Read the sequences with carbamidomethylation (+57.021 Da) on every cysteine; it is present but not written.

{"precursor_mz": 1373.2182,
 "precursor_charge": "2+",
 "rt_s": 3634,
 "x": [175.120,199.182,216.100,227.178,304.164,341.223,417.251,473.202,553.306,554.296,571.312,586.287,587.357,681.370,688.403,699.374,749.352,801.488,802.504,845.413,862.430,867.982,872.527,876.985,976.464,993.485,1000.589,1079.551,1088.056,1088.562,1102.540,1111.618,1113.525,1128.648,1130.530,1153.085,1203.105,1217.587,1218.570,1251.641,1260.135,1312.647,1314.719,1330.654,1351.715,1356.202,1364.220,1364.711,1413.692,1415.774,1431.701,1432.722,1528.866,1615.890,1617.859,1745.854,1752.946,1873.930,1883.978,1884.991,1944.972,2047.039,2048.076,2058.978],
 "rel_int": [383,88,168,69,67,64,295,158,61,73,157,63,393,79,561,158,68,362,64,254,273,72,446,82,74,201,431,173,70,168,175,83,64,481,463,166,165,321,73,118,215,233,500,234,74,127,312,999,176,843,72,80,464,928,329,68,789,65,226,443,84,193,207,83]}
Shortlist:
  IINTEQYMHSLTWQQALTGLLER (0.99)
Calculated monoisotopic mass: 2744.3956 Da; Matched intensity: 91%; From protein: 5'-nucleotidase domain-containing protein 2 (NT5DC2, Q9H857); Protein positions: 388-410; Protein's organism: Homo sapiens; Order taken from the database: T4-E5, G19-L20
Peaks accounted for:
y1: 175.120
a2: 199.182
int(NT): 216.100
b2: 227.178
y2: 304.164
b3: 341.223
y3: 417.251
int(NTEQ): 473.202
b5-H2O: 553.306
b5-NH3: 554.296
b5: 571.312
y5: 587.357
b6-H2O: 681.370
y6: 688.403
b6: 699.374
y7: 801.488
b7-NH3: 845.413
b7: 862.430
y15-H2O++: 867.982
y8: 872.527
y15++: 876.985
b8-NH3: 976.464
b8: 993.485
y9: 1000.589
y18-NH3++: 1079.551
y18++: 1088.056
y18++ 13C: 1088.562
a9: 1102.540
y10-NH3: 1111.618
b9-NH3: 1113.525
y10: 1128.648
b9: 1130.530
y20++: 1203.105
b10: 1217.587
y21++: 1260.135
b11-H2O: 1312.647
y11: 1314.719
b11: 1330.654
parent-H2O++: 1364.220
parent-NH3++: 1364.711
b12-H2O: 1413.692
y12: 1415.774
b12: 1431.701
y13: 1528.866
y14: 1615.890
b14: 1745.854
y15: 1752.946
b15: 1873.930
y16: 1883.978
y16 13C: 1884.991
b16: 1944.972
y17: 2047.039

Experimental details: Sample from Homo sapiens. The sample was digested using trypsin. Which fragmentation method? HCD.